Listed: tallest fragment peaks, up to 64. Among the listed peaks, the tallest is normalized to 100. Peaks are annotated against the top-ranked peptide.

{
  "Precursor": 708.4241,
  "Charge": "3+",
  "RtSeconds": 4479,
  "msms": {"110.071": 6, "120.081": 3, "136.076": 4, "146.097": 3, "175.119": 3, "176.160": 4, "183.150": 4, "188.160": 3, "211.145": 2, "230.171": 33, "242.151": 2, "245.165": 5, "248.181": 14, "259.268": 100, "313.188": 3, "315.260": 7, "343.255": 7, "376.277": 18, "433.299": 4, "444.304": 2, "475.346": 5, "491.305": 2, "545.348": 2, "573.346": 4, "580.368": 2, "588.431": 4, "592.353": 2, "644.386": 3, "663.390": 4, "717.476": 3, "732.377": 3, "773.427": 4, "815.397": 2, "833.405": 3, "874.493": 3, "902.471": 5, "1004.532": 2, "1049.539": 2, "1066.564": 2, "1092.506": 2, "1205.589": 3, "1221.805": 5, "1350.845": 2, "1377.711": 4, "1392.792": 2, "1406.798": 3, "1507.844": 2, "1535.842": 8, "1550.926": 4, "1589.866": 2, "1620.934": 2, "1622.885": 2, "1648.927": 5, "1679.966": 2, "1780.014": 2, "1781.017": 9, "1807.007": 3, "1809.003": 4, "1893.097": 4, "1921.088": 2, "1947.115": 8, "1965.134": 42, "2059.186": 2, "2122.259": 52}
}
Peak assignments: 376.277 = y1 | 475.346 = y2 | 588.431 = y3 | 717.476 = y4 | 1221.805 = y6 | 1350.845 = y7 | 1550.926 = y9 | 1679.966 = y10 | 1781.017 = y11 | 343.255 = b1 | 444.304 = b2 | 573.346 = b3 | 644.386 = b4 | 773.427 = b5 | 902.471 = b6 | 1049.539 = b7 | 1406.798 = b8 | 1535.842 = b9 | 1648.927 = b10 | 874.493 = b11²⁺ | 315.260 = a1 | 545.348 = a3 | 1507.844 = a9 | 1620.934 = a10 | 120.081 = imm. F | 230.171 = intact tag
Peptide: [+229.1629]-ITEAEEFK[+229.1629]ELVK[+229.1629]
P(correct): 0.99
Modifications: a TMT 6/10/11-plex tag on the N-terminus, a TMT 6/10/11-plex tag on K8 and a TMT 6/10/11-plex tag on K12; Theoretical neutral mass: 2122.2494 Da; Precursor mass error: +0.5 ppm; Explained intensity: 32%; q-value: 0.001; From protein: Ribonuclease R (rnr, O32231); Position in protein: 33-44; Measured neutral mass: 2122.250 Da; Cleavage: one end was not made by the enzyme

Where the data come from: Derived from Bacillus subtilis PY79. Conditions of this sample: strain: PY79; material: mature spores; extract: high pH reversed-phase peptide fraction; fraction: 4. Peptides were generated by digestion with trypsin. MS instrument: Orbitrap Fusion.